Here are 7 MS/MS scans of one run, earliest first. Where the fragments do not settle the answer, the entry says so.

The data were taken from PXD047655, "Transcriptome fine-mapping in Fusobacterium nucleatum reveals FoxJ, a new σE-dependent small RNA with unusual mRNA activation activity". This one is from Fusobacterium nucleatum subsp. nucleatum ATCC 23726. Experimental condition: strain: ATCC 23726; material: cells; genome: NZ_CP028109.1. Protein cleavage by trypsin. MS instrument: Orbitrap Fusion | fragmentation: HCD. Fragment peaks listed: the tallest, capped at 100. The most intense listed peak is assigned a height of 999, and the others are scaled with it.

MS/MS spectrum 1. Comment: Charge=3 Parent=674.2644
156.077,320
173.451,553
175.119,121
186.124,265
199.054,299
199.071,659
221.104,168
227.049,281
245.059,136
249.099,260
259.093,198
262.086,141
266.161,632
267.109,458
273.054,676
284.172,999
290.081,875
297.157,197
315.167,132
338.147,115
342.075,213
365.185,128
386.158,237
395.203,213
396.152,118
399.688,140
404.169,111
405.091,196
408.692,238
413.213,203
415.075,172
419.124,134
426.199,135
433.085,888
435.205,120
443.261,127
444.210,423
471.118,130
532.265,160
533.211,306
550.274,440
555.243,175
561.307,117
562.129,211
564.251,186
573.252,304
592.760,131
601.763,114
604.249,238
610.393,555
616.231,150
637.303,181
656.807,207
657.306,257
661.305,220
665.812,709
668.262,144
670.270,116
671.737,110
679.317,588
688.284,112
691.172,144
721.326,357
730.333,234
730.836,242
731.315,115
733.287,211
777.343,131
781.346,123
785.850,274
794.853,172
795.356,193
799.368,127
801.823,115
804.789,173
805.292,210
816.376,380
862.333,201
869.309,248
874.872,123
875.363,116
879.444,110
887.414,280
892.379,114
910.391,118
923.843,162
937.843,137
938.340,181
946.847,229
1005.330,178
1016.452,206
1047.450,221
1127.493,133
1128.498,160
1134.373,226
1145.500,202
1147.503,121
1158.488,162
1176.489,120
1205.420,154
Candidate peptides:
- C[+39.9949]EC[+57.0215]EEGKEEAHEHEHK, probability 0.75
What each peak is:
m/z 186.124: int(GK)
m/z 245.059: a2+
m/z 249.099: int(HE-H2O)
m/z 259.093: int(EE)
m/z 262.086: int(EC[+57.0215]-CO)
m/z 266.161: y2-H2O+
m/z 267.109: int(HE)
m/z 273.054: b2+
m/z 284.172: y2+
m/z 290.081: int(EC[+57.0215])
m/z 297.157: int(EGK-H2O)
m/z 315.167: int(EGK)
m/z 338.147: int(EAH)
m/z 386.158: int(HEH-H2O)
m/z 395.203: y3-H2O+
m/z 396.152: int(EHE)
m/z 399.688: y6-H2O++
m/z 404.169: int(HEH)
m/z 405.091: a3+
m/z 408.692: y6++
m/z 413.213: y3+
m/z 415.075: b3-H2O+
m/z 419.124: int(EC[+57.0215]E)
m/z 433.085: b3+
m/z 435.205: y7-H2O++
m/z 444.210: y7++
m/z 532.265: y4-H2O+
m/z 533.211: int(HEHE)
m/z 550.274: y4+
m/z 562.129: b4+
m/z 564.251: y9-H2O++
m/z 573.252: y9++
m/z 637.303: y10++
m/z 656.807: y11-H2O++
m/z 657.306: y11-H2O++ isotope
m/z 661.305: y5-H2O+
m/z 665.812: y11++
m/z 668.262: prec-H2O+++
m/z 671.737: b11++
m/z 679.317: y5+
m/z 691.172: b5+
m/z 721.326: y12-H2O++
m/z 730.333: y12++
m/z 730.836: y12++ isotope
m/z 785.850: y13-H2O++
m/z 794.853: y13++
m/z 795.356: y13++ isotope
m/z 804.789: b13++
m/z 805.292: b13++ isotope
m/z 816.376: y6+
m/z 869.309: b14++
m/z 874.872: y14++
m/z 887.414: y7+
m/z 937.843: b15++
m/z 938.340: b15++ isotope
m/z 1005.330: b8+
m/z 1016.452: y8+
m/z 1127.493: y9-H2O+
m/z 1128.498: y9-H2O+ isotope
m/z 1134.373: b9+
m/z 1145.500: y9+
m/z 1205.420: b10+

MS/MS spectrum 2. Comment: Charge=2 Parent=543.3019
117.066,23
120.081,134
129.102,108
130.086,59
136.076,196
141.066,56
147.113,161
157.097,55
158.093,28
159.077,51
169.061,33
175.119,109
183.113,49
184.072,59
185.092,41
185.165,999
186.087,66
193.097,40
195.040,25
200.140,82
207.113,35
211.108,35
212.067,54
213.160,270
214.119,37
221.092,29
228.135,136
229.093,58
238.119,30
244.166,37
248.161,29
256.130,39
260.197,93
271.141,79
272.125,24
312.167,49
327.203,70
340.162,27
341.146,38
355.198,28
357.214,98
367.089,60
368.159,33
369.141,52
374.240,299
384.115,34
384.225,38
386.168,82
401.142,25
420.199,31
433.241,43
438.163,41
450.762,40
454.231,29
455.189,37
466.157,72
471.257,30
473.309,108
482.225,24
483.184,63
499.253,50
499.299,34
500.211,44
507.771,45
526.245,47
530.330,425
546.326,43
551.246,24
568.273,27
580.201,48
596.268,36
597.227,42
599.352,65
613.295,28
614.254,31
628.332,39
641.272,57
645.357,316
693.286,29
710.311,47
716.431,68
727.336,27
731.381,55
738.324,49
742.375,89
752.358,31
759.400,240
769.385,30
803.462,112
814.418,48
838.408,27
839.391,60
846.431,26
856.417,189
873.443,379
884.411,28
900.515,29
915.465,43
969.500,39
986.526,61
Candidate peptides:
- VLNNN[+0.9840]GVNIK, probability 0.99
Elemental formula: C46H80N14O16
Monoisotopic mass: 1084.5877 Da
Cleavages seen: 9 of 9
Protein match: Galactokinase (galK, D5RCY3)
Residues: 237-246
Order not shown by the fragments: none
What each peak is:
m/z 129.102: y1-H2O+
m/z 130.086: y1-NH3+
m/z 147.113: y1+
m/z 157.097: int(GV)
m/z 185.165: a2+
m/z 200.140: int(LN-CO)
m/z 213.160: b2+
m/z 214.119: int(VN)
m/z 228.135: int(LN)
m/z 229.093: int(NN)
m/z 260.197: y2+
m/z 271.141: int(GVN)
m/z 272.125: int(N[+0.9840]GV)
m/z 327.203: b3+
m/z 357.214: y3-NH3+
m/z 374.240: y3+
m/z 384.225: int(GVNI)
m/z 386.168: int(NN[+0.9840]GV)
m/z 401.142: int(NNN[+0.9840]G)
m/z 473.309: y4+
m/z 530.330: y5+
m/z 596.268: b6-NH3+
m/z 613.295: b6+
m/z 628.332: y6-NH3+
m/z 645.357: y6+
m/z 742.375: y7-NH3+
m/z 759.400: y7+
m/z 856.417: y8-NH3+
m/z 873.443: y8+
m/z 969.500: y9-NH3+
m/z 986.526: y9+

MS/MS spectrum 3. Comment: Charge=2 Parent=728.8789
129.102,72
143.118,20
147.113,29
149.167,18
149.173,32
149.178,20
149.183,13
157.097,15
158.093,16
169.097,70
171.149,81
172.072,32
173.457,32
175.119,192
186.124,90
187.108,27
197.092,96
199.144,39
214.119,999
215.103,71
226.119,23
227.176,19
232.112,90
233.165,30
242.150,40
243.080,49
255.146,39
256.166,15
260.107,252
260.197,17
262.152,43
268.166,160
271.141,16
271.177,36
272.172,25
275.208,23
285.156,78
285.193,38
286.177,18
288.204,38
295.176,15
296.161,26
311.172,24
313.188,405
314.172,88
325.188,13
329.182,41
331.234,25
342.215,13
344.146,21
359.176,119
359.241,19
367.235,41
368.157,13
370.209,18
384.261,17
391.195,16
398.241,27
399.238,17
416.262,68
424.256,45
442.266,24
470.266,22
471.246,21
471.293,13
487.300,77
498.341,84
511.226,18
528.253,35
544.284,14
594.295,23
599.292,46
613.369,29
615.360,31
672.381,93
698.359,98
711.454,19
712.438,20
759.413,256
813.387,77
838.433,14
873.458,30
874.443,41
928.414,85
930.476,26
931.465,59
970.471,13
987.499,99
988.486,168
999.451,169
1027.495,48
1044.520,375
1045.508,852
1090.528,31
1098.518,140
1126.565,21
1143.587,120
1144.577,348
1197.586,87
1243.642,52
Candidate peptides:
- VNVVGGGN[+0.9840]SGQAGAIR, probability 0.98
Elemental formula: C59H101N21O22
Monoisotopic mass: 1455.7430 Da
Cleavages seen: 14 of 15
Protein match: Small ribosomal subunit protein uS9 (rpsI, Q8RGG8)
Residues: 68-83
Order not shown by the fragments: V1-N2
What each peak is:
m/z 129.102: int(VG-CO)
m/z 157.097: int(VG)
m/z 158.093: y1-NH3+
m/z 171.149: int(VV-CO)
m/z 172.072: int(GGG)
m/z 175.119: y1+
m/z 186.124: a2+
m/z 197.092: b2-NH3+
m/z 199.144: int(VV)
m/z 214.119: b2+
m/z 242.150: int(GAI)
m/z 256.166: int(VVG)
m/z 271.141: int(VGGG)
m/z 271.177: y2-NH3+
m/z 285.193: a3+
m/z 288.204: y2+
m/z 295.176: b3-H2O+
m/z 296.161: b3-NH3+
m/z 313.188: b3+
m/z 342.215: y3-NH3+
m/z 359.241: y3+
m/z 370.209: int(NVVG)
m/z 399.238: y4-NH3+
m/z 416.262: y4+
m/z 487.300: y5+
m/z 615.360: y6+
m/z 672.381: y7+
m/z 759.413: y8+
m/z 874.443: y9+
m/z 931.465: y10+
m/z 970.471: b11+
m/z 988.486: y11+
m/z 1027.495: y12-H2O+
m/z 1045.508: y12+
m/z 1098.518: b13+
m/z 1126.565: y13-H2O+
m/z 1144.577: y13+
m/z 1243.642: y14+

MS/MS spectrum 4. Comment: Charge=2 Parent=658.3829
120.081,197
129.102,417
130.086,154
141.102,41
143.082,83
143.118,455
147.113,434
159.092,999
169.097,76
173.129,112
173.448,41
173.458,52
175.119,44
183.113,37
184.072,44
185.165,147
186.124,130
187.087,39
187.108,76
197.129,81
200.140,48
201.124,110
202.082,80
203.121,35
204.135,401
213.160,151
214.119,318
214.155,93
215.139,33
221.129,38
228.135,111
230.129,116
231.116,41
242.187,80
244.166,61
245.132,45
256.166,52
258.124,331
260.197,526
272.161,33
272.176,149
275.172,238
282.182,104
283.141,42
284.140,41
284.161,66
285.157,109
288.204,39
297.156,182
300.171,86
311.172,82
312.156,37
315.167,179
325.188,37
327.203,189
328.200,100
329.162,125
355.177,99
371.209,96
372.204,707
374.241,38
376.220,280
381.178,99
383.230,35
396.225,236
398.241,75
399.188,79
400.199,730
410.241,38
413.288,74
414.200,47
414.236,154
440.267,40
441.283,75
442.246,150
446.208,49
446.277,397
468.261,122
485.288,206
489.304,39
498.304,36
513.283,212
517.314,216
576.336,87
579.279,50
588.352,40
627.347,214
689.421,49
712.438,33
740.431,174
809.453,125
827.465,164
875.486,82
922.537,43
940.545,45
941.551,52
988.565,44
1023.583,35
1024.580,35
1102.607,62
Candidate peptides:
- AK[+14.0157]NLGEISITAGK, probability 0.85
Elemental formula: C57H102N16O19
Monoisotopic mass: 1314.7507 Da
Cleavages seen: 11 of 12
Protein match: Autotransporter beta-domain protein (HMPREF0397_1159, D5RD74)
Residues: 657-669
Order not shown by the fragments: A1-K2
What each peak is:
m/z 129.102: y1-H2O+
m/z 130.086: y1-NH3+
m/z 147.113: y1+
m/z 186.124: y2-H2O+
m/z 187.108: y2-NH3+
m/z 197.129: b2-NH3+
m/z 204.135: y2+
m/z 214.155: b2+
m/z 275.172: y3+
m/z 285.157: int(NLG)
m/z 311.172: b3-NH3+
m/z 328.200: b3+
m/z 376.220: y4+
m/z 413.288: a4+
m/z 414.200: int(NLGE)
m/z 414.236: b8++
m/z 441.283: b4+
m/z 489.304: y5+
m/z 498.304: b5+
m/z 576.336: y6+
m/z 627.347: b6+
m/z 689.421: y7+
m/z 712.438: a7+
m/z 740.431: b7+
m/z 809.453: b8-H2O+
m/z 827.465: b8+
m/z 875.486: y9+
m/z 922.537: b9-H2O+
m/z 940.545: b9+
m/z 941.551: b9+ isotope
m/z 988.565: y10+
m/z 1023.583: b10-H2O+
m/z 1024.580: b10-H2O+ isotope
m/z 1102.607: y11+

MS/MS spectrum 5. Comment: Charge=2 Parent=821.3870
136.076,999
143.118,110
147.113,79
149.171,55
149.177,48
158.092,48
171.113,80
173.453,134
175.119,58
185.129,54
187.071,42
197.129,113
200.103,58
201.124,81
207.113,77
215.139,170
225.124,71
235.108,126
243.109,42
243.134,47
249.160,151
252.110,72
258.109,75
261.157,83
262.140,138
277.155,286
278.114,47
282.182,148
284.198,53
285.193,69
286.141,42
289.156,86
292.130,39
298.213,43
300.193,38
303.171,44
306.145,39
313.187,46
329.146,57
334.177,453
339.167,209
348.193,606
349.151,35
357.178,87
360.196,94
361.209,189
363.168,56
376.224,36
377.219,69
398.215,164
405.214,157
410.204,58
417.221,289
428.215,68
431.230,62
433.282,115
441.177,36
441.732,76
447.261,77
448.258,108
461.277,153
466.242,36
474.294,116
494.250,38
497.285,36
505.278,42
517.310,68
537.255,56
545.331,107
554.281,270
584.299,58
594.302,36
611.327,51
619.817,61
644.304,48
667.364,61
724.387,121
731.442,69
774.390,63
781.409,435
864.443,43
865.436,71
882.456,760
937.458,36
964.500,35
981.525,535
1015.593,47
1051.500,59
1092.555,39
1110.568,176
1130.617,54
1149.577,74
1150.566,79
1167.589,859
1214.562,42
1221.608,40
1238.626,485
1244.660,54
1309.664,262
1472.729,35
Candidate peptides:
- ELNAYNYYNVHNK, probability 0.99
Elemental formula: C74H104N20O23
Monoisotopic mass: 1640.7583 Da
Cleavages seen: 11 of 12
Protein match: Major outer membrane protein (HMPREF0397_1003, D5RCR8)
Residues: 237-249
Peptide ends: one end was not made by the enzyme
Order not shown by the fragments: E1-L2
What each peak is:
m/z 136.076: imm(Y)
m/z 147.113: y1+
m/z 215.139: a2+
m/z 225.124: b2-H2O+
m/z 243.134: b2+
m/z 261.157: y2+
m/z 339.167: b3-H2O+
m/z 357.178: b3+
m/z 398.215: y3+
m/z 410.204: b4-H2O+
m/z 428.215: b4+
m/z 497.285: y4+
m/z 594.302: y5-NH3+
m/z 611.327: y5+
m/z 774.390: y6+
m/z 937.458: y7+
m/z 1051.500: y8+
m/z 1214.562: y9+

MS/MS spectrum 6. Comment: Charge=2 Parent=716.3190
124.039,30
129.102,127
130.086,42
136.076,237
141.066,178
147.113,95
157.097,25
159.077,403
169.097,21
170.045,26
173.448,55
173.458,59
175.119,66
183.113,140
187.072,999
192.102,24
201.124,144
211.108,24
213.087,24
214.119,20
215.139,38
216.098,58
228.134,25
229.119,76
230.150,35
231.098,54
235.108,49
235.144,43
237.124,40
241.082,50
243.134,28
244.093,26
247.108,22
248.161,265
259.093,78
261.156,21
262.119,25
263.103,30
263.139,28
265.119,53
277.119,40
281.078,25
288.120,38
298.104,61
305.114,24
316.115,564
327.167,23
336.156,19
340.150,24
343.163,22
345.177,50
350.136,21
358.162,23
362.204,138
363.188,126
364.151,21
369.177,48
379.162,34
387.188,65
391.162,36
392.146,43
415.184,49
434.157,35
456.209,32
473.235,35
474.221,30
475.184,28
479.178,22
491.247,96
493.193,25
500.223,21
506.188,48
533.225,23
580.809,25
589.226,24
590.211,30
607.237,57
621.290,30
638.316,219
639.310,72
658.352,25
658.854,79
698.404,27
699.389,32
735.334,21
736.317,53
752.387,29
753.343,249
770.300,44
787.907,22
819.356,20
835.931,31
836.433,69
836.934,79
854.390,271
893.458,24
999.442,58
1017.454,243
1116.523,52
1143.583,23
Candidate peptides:
- GEEVYTN[+0.9840]FENTK, probability 0.98
Elemental formula: C62H90N14O25
Monoisotopic mass: 1430.6202 Da
Cleavages seen: 10 of 11
Protein match: R-phenyllactate dehydratase, medium subunit (fldB, D5RC20)
Residues: 420-431
Order not shown by the fragments: G1-E2
What each peak is:
m/z 129.102: y1-H2O+
m/z 130.086: y1-NH3+
m/z 136.076: imm(Y)
m/z 147.113: y1+
m/z 159.077: a2+
m/z 187.072: b2+
m/z 201.124: int(EV-CO)
m/z 211.108: int(EV-H2O)
m/z 216.098: int(NT)
m/z 229.119: int(EV)
m/z 230.150: y2-H2O+
m/z 231.098: int(EE-CO)
m/z 235.108: int(N[+0.9840]F-CO)
m/z 235.144: int(VY-CO)
m/z 237.124: int(YT-CO)
m/z 241.082: int(EE-H2O)
m/z 244.093: int(EN)
m/z 247.108: int(YT-H2O)
m/z 248.161: y2+
m/z 259.093: int(EE)
m/z 263.103: int(N[+0.9840]F)
m/z 263.139: int(VY)
m/z 265.119: int(YT)
m/z 277.119: int(FE)
m/z 288.120: a3+
m/z 298.104: b3-H2O+
m/z 316.115: b3+
m/z 340.150: int(EEV-H2O)
m/z 345.177: y3-NH3+
m/z 358.162: int(EEV)
m/z 362.204: y3+
m/z 364.151: int(TN[+0.9840]F)
m/z 387.188: a4+
m/z 391.162: int(FEN)
m/z 392.146: int(N[+0.9840]FE)
m/z 415.184: b4+
m/z 473.235: y4-H2O+
m/z 474.221: y4-NH3+
m/z 491.247: y4+
m/z 493.193: int(TN[+0.9840]FE)
m/z 500.223: y8-H2O++
m/z 506.188: int(N[+0.9840]FEN)
m/z 621.290: y5-NH3+
m/z 638.316: y5+
m/z 735.334: y6-H2O+
m/z 736.317: y6-NH3+
m/z 753.343: y6+
m/z 854.390: y7+
m/z 999.442: y8-H2O+
m/z 1017.454: y8+
m/z 1116.523: y9+

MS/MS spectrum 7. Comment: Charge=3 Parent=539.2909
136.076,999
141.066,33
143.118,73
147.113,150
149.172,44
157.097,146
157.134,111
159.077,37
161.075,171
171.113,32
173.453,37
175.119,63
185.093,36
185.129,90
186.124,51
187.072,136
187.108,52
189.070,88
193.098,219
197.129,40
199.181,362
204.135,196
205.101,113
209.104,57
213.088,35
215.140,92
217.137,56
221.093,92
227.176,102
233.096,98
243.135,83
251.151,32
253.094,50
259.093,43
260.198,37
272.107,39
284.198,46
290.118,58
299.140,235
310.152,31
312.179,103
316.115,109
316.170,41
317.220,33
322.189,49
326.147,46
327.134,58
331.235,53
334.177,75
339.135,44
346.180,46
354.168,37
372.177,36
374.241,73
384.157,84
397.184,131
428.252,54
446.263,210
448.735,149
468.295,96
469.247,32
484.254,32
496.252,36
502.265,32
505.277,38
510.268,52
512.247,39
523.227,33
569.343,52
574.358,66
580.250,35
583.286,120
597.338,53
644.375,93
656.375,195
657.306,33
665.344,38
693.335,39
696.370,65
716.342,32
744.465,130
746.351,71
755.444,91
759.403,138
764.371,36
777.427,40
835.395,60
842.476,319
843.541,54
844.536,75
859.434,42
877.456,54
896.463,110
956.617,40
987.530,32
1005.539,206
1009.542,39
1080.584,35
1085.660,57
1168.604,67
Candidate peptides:
- ILGYYYSVSTHAIK as its M+1 isotope, probability 0.99
Elemental formula: C77H115N17O21
Monoisotopic mass: 1613.8453 Da
Cleavages seen: 12 of 13
Protein match: Phosphatidylserine decarboxylase proenzyme (psd, Q8RGF2)
Residues: 186-199
Order not shown by the fragments: none
What each peak is:
m/z 136.076: imm(Y)
m/z 147.113: y1+
m/z 199.181: a2+
m/z 227.176: b2+
m/z 260.198: y2+
m/z 284.198: b3+
m/z 310.152: int(THA)
m/z 322.189: int(HAI)
m/z 326.147: int(STH)
m/z 331.235: y3+
m/z 334.177: int(LGY)
m/z 384.157: int(GYY)
m/z 397.184: int(STHA)
m/z 468.295: y4+
m/z 569.343: y5+
m/z 656.375: y6+
m/z 755.444: y7+
m/z 842.476: y8+
m/z 987.530: y9-H2O+
m/z 1005.539: y9+
m/z 1168.604: y10+